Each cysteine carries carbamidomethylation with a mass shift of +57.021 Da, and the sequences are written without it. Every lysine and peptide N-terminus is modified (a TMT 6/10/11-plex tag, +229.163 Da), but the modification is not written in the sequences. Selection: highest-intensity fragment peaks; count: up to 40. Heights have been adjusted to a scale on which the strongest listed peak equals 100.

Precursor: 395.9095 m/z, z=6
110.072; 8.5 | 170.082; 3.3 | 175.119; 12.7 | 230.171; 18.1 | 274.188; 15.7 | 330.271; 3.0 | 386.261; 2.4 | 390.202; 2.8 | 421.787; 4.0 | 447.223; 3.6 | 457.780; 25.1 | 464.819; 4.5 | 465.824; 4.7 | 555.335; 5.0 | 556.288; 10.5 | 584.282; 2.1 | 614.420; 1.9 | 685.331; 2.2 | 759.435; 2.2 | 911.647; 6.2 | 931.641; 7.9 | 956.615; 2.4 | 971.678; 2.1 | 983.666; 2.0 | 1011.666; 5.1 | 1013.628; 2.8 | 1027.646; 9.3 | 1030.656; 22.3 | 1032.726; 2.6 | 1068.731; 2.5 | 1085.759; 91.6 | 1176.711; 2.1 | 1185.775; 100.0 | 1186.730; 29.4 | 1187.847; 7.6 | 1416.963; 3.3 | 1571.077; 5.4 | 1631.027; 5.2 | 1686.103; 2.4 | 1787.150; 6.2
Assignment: CGHTN[Deamidated]NLRPKKK
Probability: 80%
Runners-up: CGHTNN[Deamidated]LRPKKK (10%)
Too few site-determining ions to place the modification firmly.
Interpreted peaks for the first candidate:
| m/z | ion |
|---|---|
| 110.07 | Imm-H |
| 230.17 | whole tag |
| 390.20 | b1 |
| 447.22 | b2 |
| 556.29 | a3 |
| 584.28 | b3 |
| 685.33 | b4 |
| 1187.85 | y4 |
| 1571.08 | y7 |
| 1686.10 | y8 |
| 1787.15 | y9 |

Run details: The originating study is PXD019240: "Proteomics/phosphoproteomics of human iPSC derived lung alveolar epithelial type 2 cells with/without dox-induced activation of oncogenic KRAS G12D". Sample source (organism): Homo sapiens. Sample conditions: strain: iPSC line with NKX2-1 GFP and SFTPC tdTomato reporters; material: iPSC-derived alveolar epithelial type 2 cells; genotype: doxycycline-inducible KRAS G12D in AAVS1; extract: whole proteome; tmt mix: doxycycline vs vehicle. Protease for the digest: trypsin. The data come from Q Exactive HF-X. Fragment peaks have been charge-reduced to 1+ wherever their charge could be determined.